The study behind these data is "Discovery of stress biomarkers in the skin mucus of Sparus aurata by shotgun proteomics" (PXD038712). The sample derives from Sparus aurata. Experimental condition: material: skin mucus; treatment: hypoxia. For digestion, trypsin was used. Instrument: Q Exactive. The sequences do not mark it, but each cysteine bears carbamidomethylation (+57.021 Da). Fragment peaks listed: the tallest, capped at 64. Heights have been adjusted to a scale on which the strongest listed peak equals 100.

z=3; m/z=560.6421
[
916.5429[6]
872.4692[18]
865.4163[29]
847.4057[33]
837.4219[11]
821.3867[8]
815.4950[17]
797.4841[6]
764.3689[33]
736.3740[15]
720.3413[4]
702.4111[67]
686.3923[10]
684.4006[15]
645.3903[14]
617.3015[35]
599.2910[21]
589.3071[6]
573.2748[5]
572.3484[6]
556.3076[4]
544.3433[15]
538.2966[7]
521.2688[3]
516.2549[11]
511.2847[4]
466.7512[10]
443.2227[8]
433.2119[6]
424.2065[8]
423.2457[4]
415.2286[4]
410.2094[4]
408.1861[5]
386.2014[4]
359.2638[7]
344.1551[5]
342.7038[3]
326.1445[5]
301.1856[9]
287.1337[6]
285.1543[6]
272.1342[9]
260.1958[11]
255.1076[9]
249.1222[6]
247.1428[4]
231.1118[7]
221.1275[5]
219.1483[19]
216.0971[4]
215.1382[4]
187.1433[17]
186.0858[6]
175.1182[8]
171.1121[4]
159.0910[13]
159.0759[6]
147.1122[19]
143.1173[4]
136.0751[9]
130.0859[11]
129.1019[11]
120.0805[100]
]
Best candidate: DRPFTFTLGTGQVIK
Reliability: confident
Mods: none
Formula: C77H122N20O22
Matched intensity: 78%
Measured neutral mass: 1678.904 Da
Fragment assignments:
immonium F	120.0805
y1-H2O+	129.1019
y1-NH3+	130.0859
internal-LG-CO	143.1173
y1+	147.1122
internal-GT	159.0759
internal-LG	171.1121
internal-GQ	186.0858
internal-TL-CO	187.1433
internal-TL	215.1382
internal-GTG	216.0971
internal-FT-CO	221.1275
internal-FT-H2O	231.1118
internal-FT	249.1222
b2-NH3+	255.1076
y2+	260.1958
b2+	272.1342
internal-GQV	285.1543
internal-TGQ	287.1337
y7-H2O++	342.7038
internal-GTGQ	344.1551
y3+	359.2638
internal-TGQV	386.2014
b7-H2O++	424.2065
b7++	433.2119
b4+	516.2549
y5+	544.3433
a5+	589.3071
b5-H2O+	599.2910
b5+	617.3015
y6+	645.3903
y7-H2O+	684.4006
y7+	702.4111
a6+	736.3740
b6+	764.3689
y8-H2O+	797.4841
y8+	815.4950
a7+	837.4219
b7-H2O+	847.4057
b7+	865.4163
y9+	916.5429